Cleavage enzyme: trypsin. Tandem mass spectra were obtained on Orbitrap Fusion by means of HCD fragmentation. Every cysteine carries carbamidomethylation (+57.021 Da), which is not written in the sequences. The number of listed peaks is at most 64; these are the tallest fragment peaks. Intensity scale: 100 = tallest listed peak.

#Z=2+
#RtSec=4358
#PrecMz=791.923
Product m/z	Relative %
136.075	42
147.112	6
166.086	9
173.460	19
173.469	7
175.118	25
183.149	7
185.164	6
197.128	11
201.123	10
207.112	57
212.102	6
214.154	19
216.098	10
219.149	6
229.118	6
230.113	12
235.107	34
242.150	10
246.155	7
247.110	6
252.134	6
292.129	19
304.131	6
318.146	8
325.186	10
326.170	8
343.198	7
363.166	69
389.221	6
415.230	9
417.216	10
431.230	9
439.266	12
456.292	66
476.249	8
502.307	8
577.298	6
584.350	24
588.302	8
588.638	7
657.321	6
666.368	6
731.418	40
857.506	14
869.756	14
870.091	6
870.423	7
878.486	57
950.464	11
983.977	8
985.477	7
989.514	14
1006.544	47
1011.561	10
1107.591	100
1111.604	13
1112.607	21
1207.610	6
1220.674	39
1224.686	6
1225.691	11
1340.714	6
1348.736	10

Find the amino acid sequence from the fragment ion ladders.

Precursor at m/z 791.923 and 2+, hence neutral mass 1581.831 Da.

Reading from the C-terminal end, the y series starts at water plus a proton (19.018):
y1 175.118: +156.100 = R
y2 246.155: +71.037 = A
y4 456.292: +210.137 = possibly L/I + P
y5 584.350: +128.058 = Q
y6 731.418: +147.068 = F
y7 878.486: +147.068 = F
y8 1006.544: +128.058 = Q
y9 1107.591: +101.047 = T
y10 1220.674: +113.083 = L/I
y11 1348.736: +128.062 = Q
Spacing between the final y ion and MH+: 234.10 = possibly A + Y, or F + S, or H + P

b series | from N-terminus | start H+ (1.007):
b2 235.107: +234.100 = possibly A + Y, or F + S, or H + P
b3 363.166: +128.059 = Q
b4 476.249: +113.083 = L/I
b5 577.298: +101.049 = T

Together the steps give [234.100 Da]QLTQFFQ[210.137 Da]AR, with each open stretch written as its mass. L is written for L/I.

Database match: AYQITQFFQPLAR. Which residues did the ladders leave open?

The gap of 234.100 is AY, calculated 234.100.
The gap of 210.137 is PL, calculated 210.137.
Total: 1581.830 Da calculated, 1581.831 Da from the precursor.

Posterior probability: 99%
Labelled peaks: 175.118 = y1, 246.155 = y2, 456.292 = y4, 584.350 = y5, 731.418 = y6, 878.486 = y7, 1006.544 = y8, 1107.591 = y9, 1220.674 = y10, 1348.736 = y11, 235.107 = b2, 363.166 = b3, 476.249 = b4, 577.298 = b5, 439.266 = y4-NH3, 431.230 = y7-NH3++, 989.514 = y8-NH3, 207.112 = a2, 212.102 = int(TQ-H2O), 214.154 = int(QI-CO), 230.113 = int(TQ), 242.150 = int(QI), 292.129 = int(YQ), 325.186 = int(QIT-H2O), 343.198 = int(QIT), 136.075 = Y immonium